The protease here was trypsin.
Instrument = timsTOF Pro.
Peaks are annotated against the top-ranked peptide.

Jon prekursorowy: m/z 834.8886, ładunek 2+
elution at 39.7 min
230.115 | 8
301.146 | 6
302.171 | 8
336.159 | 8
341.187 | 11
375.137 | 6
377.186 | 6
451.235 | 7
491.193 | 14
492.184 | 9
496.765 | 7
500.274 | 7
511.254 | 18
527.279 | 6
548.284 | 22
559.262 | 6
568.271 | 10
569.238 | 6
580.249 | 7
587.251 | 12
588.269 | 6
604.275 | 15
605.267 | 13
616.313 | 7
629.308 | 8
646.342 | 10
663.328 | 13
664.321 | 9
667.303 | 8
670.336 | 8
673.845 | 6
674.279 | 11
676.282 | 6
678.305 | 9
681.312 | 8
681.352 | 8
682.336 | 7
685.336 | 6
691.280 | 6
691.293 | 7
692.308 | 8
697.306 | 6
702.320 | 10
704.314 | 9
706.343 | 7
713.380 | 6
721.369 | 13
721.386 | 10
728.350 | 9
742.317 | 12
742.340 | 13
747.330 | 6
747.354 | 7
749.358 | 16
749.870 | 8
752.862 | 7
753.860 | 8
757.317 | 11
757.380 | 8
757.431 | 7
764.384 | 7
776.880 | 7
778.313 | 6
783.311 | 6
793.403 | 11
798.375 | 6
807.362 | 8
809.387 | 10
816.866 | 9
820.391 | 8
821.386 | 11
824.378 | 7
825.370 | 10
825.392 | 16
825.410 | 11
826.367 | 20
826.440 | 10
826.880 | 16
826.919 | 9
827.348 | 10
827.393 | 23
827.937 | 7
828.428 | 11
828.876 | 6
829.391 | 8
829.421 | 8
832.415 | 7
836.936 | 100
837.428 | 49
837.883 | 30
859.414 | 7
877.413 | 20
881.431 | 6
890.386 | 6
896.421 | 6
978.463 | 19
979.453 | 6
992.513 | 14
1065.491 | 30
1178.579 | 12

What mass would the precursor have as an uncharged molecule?
The m/z less the proton mass (1.00728), all multiplied by 2, is 1667.763 Da.

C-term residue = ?
R = arginine.

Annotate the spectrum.
y3 +FER: 451.235
y4 +P: 548.284
y6 +SN: 749.358
y7 +A: 820.391
y8 +G: 877.413
y9 +T: 978.463
y10 +S: 1065.491
y11 +L: 1178.579
y13++ +NA: 682.336
b5: 491.193
b6 +L: 604.275
y8-H2O: 859.414
y12-H2O++: 616.313
b6-NH3: 587.251
b7-NH3: 674.279
precursor-NH3++: 826.367
internal TGA: 230.115
internal LST: 302.171

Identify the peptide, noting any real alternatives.
SSMNALSTGASNPFER
P(correct): 0.99

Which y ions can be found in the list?
y3, y4, y6, y7, y8, y9, y10, y11 and y13.

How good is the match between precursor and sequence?
We calculate m/z 834.8859, so the error is +3.2 ppm.

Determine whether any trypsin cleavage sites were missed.
Missed cleavages: none.

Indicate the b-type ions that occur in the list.
b5 and b6.